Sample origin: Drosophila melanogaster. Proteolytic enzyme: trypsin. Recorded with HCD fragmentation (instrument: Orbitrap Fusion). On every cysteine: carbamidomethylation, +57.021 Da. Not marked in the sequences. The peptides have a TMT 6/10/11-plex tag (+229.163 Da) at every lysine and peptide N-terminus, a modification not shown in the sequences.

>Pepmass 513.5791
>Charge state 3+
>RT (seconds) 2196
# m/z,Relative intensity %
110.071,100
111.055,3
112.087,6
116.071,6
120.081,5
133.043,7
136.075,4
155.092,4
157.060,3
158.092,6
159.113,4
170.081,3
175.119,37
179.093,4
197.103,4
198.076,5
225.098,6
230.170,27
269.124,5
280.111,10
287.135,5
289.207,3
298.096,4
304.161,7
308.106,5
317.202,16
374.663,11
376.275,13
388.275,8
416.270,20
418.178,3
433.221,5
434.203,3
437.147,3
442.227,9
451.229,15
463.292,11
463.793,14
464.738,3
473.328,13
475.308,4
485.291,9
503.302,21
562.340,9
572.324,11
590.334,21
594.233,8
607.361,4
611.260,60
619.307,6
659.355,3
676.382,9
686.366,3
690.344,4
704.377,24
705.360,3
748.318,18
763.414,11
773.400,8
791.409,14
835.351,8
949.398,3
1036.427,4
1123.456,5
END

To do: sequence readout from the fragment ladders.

For the precursor at m/z 513.5791 in charge state 3+, the neutral mass is 1537.715 Da.

y fragments, read from the C-terminus, starting with one water and one proton (19.018):
y1 175.119: +156.101 = R
y2 304.161: +129.042 = E
y3 451.229: +147.068 = F
y4 611.260: +160.031 = C(+57.02)
y5 748.318: +137.058 = H
y6 835.351: +87.033 = S
y7 949.398: +114.047 = N
y8 1036.427: +87.029 = S
y9 1123.456: +87.029 = S
From the last y ion to the whole peptide (MH+): 415.27 = a gap that fits S + V, after taking off the terminal +229.16 (order open)

b ions: N-terminus first, starting mass one proton (1.007):
b1 317.202: +316.195 = S with the terminal +229.16
b2 416.270: +99.068 = V
b3 503.302: +87.032 = S
b4 590.334: +87.032 = S
b5 704.377: +114.043 = N
b6 791.409: +87.032 = S

The peptide SVSSNSHCFER is the match, with a theoretical mass of 1537.715 Da.

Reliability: confident
Assigned peaks:
H immonium	110.071
y4	611.260
y1	175.119
tag ion	230.170
b5	704.377
b3	503.302
b4	590.334
b2	416.270
y5	748.318
b1	317.202
y3	451.229
b6	791.409
a6	763.414
b4-H2O	572.324
y5 2+	374.663
internal CF-CO	280.111
a5	676.382
a4	562.340
b3-H2O	485.291
b6-H2O	773.400
a2	388.275
y6	835.351
y4-NH3	594.233
y2	304.161
C(cam) immonium	133.043
y1-NH3	158.092
internal SH	225.098
R-NH3 immonium	112.087
internal CF	308.106
F immonium	120.081
y9	1123.456
y2-NH3	287.135
y3-H2O	433.221
internal SH-CO	197.103
a3	475.308
internal HC	298.096
y8	1036.427
b5-H2O	686.366
a1	289.207
y6 2+	418.178
y7	949.398
internal CFE	437.147
b7 2+	464.738
y3-NH3	434.203